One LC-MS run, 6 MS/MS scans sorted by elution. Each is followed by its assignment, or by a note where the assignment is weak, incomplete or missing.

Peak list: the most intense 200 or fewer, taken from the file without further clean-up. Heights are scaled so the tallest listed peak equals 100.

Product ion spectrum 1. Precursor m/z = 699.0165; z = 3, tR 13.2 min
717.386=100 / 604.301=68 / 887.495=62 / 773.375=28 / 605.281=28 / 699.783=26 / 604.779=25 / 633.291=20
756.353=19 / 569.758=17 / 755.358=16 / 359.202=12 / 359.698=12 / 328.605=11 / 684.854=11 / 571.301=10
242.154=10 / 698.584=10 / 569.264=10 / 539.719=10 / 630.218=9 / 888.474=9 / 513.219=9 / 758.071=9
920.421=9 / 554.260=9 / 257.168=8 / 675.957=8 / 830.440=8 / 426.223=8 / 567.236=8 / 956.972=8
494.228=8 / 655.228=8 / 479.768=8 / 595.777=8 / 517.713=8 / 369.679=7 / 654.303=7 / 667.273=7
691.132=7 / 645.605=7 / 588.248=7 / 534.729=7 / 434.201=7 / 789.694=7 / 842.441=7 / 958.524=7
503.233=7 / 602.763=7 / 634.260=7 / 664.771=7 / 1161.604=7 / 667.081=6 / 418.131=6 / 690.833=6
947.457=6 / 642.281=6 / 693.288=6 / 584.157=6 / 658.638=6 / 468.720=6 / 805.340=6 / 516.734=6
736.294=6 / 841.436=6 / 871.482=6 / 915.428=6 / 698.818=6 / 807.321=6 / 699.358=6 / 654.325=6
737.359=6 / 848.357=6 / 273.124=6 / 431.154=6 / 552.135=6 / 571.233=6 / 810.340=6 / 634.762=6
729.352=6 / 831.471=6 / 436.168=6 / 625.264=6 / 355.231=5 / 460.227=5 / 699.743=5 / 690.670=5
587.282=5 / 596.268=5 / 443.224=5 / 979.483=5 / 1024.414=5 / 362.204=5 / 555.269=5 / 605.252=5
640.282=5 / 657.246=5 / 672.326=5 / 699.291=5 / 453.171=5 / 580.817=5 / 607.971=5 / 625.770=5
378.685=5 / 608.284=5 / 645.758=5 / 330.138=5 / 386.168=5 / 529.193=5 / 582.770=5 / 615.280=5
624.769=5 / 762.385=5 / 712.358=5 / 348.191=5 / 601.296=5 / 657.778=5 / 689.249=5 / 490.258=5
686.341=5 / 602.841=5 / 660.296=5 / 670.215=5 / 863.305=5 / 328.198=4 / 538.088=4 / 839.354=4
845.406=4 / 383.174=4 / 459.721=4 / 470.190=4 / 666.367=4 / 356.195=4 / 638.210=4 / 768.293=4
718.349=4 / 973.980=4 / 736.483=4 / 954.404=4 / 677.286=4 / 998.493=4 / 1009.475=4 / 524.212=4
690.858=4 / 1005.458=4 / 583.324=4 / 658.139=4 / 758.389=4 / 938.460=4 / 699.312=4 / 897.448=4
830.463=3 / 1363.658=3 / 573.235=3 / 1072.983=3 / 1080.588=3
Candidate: IAANSNTTYSNAGLINNTAGK, probable, 90%
Elemental formula: C87H143N27O33
Theoretical neutral mass: 2094.0342 Da
Observed mass: 2094.028 Da
Order not shown by the fragments: I1-T7, Y9-N11, N17-K21
Annotated peaks: 717.386 = y7; 604.301 = y6; 887.495 = y9; 773.375 = b8; 756.353 = b8-17; 755.358 = b8-18; 359.202 = y7(2+); 571.301 = y12-18(2+); 554.260 = b6-17; 479.768 = y10(2+); 958.524 = y10; 947.457 = y19-17(2+); 654.325 = b7-18; 355.231 = int AGLI; 587.282 = y6-17; 443.224 = int INNT; 672.326 = b7; 330.138 = int NNT; 712.358 = y14(2+); 490.258 = y5; 1005.458 = b10-18; 830.463 = y8

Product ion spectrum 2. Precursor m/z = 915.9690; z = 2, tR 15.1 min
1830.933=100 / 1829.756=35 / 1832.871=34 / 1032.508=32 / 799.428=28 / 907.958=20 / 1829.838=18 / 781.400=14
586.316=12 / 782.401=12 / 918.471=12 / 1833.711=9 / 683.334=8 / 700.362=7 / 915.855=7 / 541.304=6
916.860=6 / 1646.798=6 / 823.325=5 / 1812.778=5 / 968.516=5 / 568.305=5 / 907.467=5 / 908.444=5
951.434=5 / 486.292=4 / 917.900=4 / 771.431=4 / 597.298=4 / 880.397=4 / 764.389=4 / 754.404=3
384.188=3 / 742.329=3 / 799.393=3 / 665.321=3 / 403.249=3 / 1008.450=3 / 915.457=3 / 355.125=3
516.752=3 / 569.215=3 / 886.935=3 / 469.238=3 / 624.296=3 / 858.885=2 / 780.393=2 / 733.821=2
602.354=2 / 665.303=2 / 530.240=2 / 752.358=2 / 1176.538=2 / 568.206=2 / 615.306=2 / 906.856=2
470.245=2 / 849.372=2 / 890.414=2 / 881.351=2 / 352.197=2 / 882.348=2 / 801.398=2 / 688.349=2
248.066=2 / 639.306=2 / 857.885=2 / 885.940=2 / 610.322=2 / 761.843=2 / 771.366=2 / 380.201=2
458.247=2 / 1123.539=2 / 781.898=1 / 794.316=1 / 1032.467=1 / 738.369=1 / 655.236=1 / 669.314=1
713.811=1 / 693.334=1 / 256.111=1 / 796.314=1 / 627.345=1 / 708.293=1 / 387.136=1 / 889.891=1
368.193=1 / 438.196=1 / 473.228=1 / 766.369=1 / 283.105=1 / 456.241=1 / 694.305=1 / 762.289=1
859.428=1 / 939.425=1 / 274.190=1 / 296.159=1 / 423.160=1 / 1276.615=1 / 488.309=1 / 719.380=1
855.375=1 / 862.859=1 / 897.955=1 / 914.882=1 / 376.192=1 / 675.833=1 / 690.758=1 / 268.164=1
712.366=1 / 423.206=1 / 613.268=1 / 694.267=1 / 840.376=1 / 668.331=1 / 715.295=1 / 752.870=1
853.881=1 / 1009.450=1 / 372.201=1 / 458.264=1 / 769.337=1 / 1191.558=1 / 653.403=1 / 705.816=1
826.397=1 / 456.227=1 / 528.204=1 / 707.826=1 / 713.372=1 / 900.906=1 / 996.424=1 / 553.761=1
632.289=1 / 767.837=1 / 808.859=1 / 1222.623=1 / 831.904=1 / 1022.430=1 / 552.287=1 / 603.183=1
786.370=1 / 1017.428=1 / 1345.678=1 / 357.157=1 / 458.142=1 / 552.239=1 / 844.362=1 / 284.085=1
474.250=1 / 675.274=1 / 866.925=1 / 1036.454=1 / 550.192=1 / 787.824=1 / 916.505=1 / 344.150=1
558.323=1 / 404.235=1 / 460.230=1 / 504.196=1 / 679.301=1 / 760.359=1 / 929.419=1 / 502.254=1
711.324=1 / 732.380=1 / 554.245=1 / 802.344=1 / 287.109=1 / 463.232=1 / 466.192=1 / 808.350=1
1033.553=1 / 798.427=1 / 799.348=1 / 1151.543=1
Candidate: IASNTVNVPEGM[+15.9949]LSGAVR, uncertain, 45%; or IASNTVNVPEGM[+15.9949]ISGAVR, uncertain, 45%
These differ only by I and L, which have the same mass.
Observed mass: 1829.923 Da
Annotated peaks (best match): 1830.933 = parent; 1032.508 = y10; 799.428 = b8; 586.316 = b6; 683.334 = b7-17; 700.362 = b7; 1646.798 = y16; 968.516 = y10-64; 568.305 = b6-18; 907.467 = parent-17(2+); 771.431 = a8; 516.752 = y10(2+); 469.238 = b5-18; 780.393 = y15(2+); 602.354 = y6; 368.193 = b4-18; 859.428 = y17(2+); 274.190 = y2; 558.323 = a6; 732.380 = y7-17

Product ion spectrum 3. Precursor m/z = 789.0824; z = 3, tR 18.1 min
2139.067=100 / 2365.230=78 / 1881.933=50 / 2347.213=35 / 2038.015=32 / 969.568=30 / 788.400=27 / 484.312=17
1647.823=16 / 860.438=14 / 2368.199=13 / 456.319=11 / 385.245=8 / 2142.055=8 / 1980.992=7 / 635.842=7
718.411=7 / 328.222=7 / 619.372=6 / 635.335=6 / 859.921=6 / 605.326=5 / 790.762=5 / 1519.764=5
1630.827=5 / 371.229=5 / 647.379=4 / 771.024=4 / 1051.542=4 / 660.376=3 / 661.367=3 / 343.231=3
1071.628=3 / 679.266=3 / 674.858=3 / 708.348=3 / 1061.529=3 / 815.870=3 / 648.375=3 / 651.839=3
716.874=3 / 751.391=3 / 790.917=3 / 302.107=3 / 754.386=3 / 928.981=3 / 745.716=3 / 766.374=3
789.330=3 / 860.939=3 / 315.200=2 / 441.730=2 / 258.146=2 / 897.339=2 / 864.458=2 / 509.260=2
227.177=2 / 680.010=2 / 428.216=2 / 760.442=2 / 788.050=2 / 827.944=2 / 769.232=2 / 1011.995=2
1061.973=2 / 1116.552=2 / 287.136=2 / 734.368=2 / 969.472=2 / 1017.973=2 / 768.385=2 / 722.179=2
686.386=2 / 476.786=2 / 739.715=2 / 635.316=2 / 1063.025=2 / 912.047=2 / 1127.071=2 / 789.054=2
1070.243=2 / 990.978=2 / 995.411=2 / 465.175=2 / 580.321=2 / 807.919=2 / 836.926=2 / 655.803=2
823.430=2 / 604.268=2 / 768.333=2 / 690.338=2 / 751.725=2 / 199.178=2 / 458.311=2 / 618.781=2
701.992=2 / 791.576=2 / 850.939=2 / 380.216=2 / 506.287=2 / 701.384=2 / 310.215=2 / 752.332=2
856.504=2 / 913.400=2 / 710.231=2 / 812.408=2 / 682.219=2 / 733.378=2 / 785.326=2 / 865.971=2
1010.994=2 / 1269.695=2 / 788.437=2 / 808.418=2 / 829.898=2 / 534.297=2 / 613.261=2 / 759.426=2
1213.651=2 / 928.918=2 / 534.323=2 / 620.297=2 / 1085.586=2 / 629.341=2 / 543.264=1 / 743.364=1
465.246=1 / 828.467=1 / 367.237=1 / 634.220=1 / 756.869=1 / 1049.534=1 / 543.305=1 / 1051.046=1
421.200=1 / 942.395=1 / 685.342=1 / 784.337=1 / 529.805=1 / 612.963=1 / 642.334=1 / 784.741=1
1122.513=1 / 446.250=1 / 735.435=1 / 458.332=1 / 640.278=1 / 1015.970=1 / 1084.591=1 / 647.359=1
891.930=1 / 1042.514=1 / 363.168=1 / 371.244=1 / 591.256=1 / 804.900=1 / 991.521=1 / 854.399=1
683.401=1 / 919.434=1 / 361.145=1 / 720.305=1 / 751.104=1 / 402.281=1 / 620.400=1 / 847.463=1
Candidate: LITGVYAQSYGQDPLVEEVRK, secure, 99%
Elemental formula: C106H169N27O34
Theoretical neutral mass: 2364.2325 Da
Observed mass: 2364.225 Da
Order not shown by the fragments: G11-Q12, P14-L15, V19-K21
Annotated peaks: 2139.067 = y19; 2365.230 = parent; 1881.933 = y16; 2038.015 = y18; 969.568 = y8; 484.312 = b5; 1647.823 = y14; 456.319 = a5; 385.245 = b4; 1980.992 = y17; 635.842 = y11(2+)+i; 718.411 = b7; 328.222 = b3; 635.335 = y11(2+); 859.921 = y15(2+); 1519.764 = y13; 1630.827 = y14-17; 371.229 = int ITGV; 647.379 = b6; 660.376 = y5; 708.348 = y12-17(2+); 1061.529 = y19-17(2+); 716.874 = y12(2+); 751.391 = y13-18(2+); 258.146 = int TGV; 227.177 = b2; 680.010 = y18(3+); 287.136 = int AQS; 476.786 = y8-17(2+); 199.178 = a2; 850.939 = y15-18(2+); 380.216 = y6(2+); 310.215 = b3-18; 1010.994 = y18-17(2+); 1269.695 = y11; 534.297 = y9-17(2+); 759.426 = y6; 1085.586 = y9+i; 828.467 = b8-18; 367.237 = b4-18; 1084.591 = y9; 363.168 = int YAQ; 402.281 = y3

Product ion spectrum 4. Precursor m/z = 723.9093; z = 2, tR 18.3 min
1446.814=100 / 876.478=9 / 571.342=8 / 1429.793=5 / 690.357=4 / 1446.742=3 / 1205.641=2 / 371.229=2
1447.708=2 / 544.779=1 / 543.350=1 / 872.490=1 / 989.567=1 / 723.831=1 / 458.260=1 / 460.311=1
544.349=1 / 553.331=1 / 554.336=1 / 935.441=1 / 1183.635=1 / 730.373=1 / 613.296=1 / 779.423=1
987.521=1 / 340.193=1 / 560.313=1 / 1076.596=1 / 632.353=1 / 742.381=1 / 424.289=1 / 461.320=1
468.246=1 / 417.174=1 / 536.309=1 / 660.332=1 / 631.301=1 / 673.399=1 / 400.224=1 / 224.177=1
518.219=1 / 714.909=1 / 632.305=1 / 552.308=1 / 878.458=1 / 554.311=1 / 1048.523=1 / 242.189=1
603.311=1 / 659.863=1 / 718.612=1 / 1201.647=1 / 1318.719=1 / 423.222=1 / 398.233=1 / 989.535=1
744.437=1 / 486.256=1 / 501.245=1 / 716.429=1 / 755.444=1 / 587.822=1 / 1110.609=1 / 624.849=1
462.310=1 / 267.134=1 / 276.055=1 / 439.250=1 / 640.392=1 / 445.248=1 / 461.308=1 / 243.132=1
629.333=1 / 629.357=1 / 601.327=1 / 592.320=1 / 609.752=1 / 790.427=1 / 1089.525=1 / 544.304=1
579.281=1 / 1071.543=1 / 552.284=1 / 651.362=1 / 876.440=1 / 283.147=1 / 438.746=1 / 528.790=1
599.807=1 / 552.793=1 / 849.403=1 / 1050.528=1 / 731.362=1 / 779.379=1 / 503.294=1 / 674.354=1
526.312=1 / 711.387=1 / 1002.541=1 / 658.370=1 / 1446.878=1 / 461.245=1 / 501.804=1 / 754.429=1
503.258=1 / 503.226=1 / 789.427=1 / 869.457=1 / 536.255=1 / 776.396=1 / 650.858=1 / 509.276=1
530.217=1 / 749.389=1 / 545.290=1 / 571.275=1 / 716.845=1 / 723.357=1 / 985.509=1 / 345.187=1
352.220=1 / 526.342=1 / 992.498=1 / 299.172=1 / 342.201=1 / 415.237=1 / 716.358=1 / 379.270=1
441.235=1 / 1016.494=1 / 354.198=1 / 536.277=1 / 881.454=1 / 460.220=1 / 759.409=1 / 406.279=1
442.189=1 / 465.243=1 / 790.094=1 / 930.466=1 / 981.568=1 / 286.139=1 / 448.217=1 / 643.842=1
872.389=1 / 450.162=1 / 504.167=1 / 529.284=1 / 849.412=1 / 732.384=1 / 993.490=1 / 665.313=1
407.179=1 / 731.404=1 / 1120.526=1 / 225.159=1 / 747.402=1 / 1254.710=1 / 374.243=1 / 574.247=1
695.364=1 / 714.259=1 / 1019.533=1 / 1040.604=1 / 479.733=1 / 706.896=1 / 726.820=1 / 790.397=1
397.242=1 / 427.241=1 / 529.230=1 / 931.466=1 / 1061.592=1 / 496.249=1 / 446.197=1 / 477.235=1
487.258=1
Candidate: KIESLPFGDTIVK, secure, 99%
Elemental formula: C67H111N15O20
Theoretical neutral mass: 1445.8130 Da
Observed mass: 1445.804 Da
Order not shown by the fragments: none
Annotated peaks: 1446.814 = parent; 876.478 = y8; 571.342 = b5; 1205.641 = y11; 371.229 = b3; 544.779 = b10(2+); 543.350 = a5; 872.490 = b8; 989.567 = y9; 458.260 = b4; 460.311 = y4; 553.331 = b5-18; 1183.635 = b11-18; 779.423 = y7; 987.521 = b9; 1076.596 = y10; 632.353 = y6; 224.177 = b2-18; 714.909 = parent-18(2+); 554.311 = b5-17; 242.189 = b2; 659.863 = y12(2+); 1201.647 = b11; 1318.719 = y12; 439.250 = y8(2+)+i; 601.327 = b11(2+); 592.320 = b11-18(2+); 1071.543 = b10-17; 651.362 = b6-17; 438.746 = y8(2+); 650.858 = b12(2+); 441.235 = b4-17; 354.198 = b3-17; 536.277 = b10-17(2+); 225.159 = b2-17
Looks chimeric with: TNLAM[+15.9949]LVPPASYR (2+, m/z 724.88): 496.249 = y4; 660.332 = b6; 690.357 = y6; 759.409 = b7; 789.427 = y7

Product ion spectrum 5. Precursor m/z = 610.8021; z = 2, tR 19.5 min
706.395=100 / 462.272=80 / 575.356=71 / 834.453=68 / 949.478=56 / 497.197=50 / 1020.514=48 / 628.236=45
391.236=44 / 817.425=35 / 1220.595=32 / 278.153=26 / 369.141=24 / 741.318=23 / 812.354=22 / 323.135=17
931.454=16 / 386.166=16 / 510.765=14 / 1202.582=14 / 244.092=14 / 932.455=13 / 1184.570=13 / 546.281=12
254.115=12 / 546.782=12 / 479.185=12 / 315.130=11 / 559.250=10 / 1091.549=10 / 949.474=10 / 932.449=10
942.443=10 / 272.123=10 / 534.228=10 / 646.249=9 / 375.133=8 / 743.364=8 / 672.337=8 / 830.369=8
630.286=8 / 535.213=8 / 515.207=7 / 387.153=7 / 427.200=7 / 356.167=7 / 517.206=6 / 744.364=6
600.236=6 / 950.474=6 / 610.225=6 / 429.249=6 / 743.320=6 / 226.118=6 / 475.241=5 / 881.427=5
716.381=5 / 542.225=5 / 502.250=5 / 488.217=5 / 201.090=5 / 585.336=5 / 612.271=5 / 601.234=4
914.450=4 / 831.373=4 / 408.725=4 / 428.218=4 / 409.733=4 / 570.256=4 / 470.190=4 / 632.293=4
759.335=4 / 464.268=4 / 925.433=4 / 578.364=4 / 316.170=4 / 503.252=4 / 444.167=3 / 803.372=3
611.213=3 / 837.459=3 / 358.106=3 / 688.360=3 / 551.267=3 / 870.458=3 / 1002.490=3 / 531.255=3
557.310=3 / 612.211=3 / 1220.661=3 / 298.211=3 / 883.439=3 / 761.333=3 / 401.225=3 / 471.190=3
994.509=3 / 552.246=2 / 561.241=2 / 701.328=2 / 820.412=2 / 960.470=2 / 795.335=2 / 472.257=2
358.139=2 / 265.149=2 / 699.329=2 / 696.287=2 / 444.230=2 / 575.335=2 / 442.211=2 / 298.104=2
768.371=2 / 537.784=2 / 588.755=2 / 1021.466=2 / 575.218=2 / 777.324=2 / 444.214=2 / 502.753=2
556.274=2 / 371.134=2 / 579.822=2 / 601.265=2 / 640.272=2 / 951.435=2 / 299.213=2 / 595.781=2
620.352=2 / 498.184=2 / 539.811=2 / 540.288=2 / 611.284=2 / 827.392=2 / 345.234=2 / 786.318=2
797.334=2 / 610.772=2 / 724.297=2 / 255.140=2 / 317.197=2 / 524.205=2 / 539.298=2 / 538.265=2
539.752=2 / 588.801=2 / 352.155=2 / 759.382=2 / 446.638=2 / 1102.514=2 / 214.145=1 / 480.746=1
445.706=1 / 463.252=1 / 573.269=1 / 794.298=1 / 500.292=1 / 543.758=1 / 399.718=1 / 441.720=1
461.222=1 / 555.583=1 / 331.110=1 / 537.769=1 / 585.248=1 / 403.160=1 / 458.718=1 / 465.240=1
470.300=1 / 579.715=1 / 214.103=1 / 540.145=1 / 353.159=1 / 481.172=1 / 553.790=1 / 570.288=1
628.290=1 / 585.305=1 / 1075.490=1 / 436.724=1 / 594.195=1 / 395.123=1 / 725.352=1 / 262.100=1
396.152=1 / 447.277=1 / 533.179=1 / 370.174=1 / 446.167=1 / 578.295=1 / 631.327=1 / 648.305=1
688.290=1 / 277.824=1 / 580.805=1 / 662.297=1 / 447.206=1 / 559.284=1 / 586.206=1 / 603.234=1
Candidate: EAADQMLALMK, secure, 99%
Elemental formula: C51H89N13O17S2
Theoretical neutral mass: 1219.5941 Da
Observed mass: 1219.590 Da
Order not shown by the fragments: M10-K11
Annotated peaks: 706.395 = y6; 462.272 = y4; 575.356 = y5; 834.453 = y7; 949.478 = y8; 497.197 = b5-18; 1020.514 = y9; 628.236 = b6-18; 391.236 = y3; 817.425 = y7-17; 1220.595 = parent; 278.153 = y2; 369.141 = b4-18; 741.318 = b7-18; 812.354 = b8-18; 386.166 = int AADQ; 510.765 = y9(2+); 244.092 = int DQ; 546.281 = y10(2+); 254.115 = b3-18; 546.782 = y10(2+)+i; 315.130 = int ADQ; 1091.549 = y10; 272.123 = b3; 646.249 = b6; 375.133 = int DQM; 830.369 = b8; 515.207 = b5; 387.153 = b4; 950.474 = y8+i; 429.249 = int MLAL; 475.241 = y8(2+); 502.250 = y9-17(2+); 488.217 = int DQML; 201.090 = b2; 831.373 = b8+i; 759.335 = b7; 925.433 = b9-18; 316.170 = int MLA; 298.211 = int LAL; 502.753 = y9-17(2+)+i; 498.184 = b5-17; 537.769 = y10-17(2+); 446.167 = int ADQM

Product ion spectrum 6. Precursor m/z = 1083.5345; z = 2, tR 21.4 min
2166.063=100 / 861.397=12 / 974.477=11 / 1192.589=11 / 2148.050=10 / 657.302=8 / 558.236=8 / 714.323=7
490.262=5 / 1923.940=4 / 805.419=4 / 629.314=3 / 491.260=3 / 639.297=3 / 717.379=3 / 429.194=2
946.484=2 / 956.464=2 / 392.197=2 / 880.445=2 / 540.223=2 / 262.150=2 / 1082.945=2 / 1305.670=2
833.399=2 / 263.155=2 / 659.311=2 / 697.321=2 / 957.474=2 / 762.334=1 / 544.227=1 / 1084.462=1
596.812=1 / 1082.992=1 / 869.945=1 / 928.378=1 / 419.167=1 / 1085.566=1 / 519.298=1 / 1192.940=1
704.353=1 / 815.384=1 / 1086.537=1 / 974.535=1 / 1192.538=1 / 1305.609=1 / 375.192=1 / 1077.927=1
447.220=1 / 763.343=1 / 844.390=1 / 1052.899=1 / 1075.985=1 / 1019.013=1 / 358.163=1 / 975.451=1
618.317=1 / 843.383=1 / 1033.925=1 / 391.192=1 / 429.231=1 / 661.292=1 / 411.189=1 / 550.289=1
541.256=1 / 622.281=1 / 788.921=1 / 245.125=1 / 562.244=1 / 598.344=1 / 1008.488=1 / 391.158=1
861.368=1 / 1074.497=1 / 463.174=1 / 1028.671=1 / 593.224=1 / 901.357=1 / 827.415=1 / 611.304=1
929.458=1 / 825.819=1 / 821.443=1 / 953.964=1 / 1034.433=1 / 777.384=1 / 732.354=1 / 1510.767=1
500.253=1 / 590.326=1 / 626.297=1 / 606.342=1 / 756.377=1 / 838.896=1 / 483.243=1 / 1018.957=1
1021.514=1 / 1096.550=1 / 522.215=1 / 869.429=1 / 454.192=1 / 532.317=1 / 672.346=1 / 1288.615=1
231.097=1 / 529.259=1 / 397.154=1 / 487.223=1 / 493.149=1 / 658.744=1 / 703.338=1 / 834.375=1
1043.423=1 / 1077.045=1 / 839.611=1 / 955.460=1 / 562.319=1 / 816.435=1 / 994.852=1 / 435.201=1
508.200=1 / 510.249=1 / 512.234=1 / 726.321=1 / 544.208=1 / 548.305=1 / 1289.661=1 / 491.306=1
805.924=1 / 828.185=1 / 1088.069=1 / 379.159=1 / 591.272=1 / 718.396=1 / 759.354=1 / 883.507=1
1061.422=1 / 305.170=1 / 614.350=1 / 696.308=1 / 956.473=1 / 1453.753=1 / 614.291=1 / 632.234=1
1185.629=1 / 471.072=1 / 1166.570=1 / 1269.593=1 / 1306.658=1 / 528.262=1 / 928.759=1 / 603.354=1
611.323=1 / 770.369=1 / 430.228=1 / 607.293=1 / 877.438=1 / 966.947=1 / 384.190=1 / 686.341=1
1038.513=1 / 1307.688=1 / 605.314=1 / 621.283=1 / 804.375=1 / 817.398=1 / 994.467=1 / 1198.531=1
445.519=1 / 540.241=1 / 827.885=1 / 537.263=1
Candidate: EIGEEVGFLPSQYNIVESR, secure, 99%
Elemental formula: C96H148N24O33
Theoretical neutral mass: 2165.0641 Da
Observed mass: 2165.054 Da
Order not shown by the fragments: G3-E4, P10-S11, S18-R19
Annotated peaks: 2166.063 = parent; 861.397 = b8; 974.477 = b9; 1192.589 = y10; 657.302 = b6; 558.236 = b5; 714.323 = b7; 490.262 = y4; 1923.940 = y17; 629.314 = a6; 639.297 = b6-18; 717.379 = y6; 429.194 = b4; 946.484 = a9; 956.464 = b9-18; 880.445 = y7; 540.223 = b5-18; 262.150 = y2; 1305.670 = y11; 833.399 = a8; 957.474 = b9-18+i; 844.390 = b8-18+i; 1019.013 = y18(2+); 843.383 = b8-18; 391.192 = y3; 429.231 = int IVES; 411.189 = b4-18; 245.125 = y2-17; 1008.488 = y8; 953.964 = y17-17(2+); 869.429 = y15(2+); 703.338 = int PSQYNI; 379.159 = int SQY; 696.308 = b7-18; 1269.593 = b12-17; 603.354 = y5

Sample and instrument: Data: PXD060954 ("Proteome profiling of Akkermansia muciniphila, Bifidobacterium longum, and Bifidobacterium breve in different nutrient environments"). The material is from Akkermansia muciniphila ATCC BAA-835. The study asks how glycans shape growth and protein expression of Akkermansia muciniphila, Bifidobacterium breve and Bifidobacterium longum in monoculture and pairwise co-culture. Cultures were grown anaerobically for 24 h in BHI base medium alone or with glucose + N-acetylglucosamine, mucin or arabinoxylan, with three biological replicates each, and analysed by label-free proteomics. Sample conditions: strain: ATCC BAA-835; treatment: monoculture; medium: BHI base medium; material: cell pellet; time: 24 h. Cleavage enzyme: trypsin. Spectra were acquired on timsTOF Pro.